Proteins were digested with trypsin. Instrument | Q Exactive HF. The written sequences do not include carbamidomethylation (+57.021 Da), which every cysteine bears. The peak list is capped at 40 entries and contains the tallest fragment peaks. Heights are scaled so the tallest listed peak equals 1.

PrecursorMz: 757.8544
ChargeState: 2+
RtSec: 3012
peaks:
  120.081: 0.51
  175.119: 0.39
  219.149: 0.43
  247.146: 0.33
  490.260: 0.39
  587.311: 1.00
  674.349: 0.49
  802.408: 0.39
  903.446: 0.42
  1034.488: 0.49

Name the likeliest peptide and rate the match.
FVSM(ox)MTQSPESVR (98%)

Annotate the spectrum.
120.081 F immonium; 175.119 y1; 219.149 a2; 247.146 b2; 490.260 y4; 587.311 y5; 674.349 y6; 802.408 y7; 903.446 y8; 1034.488 y9

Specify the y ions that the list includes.
y1, y4, y5, y6, y7, y8 and y9.

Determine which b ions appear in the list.
b2.

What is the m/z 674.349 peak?
For m/z 674.349, the assignment is y6: the last 6 residues (SPESVR), charge 1+.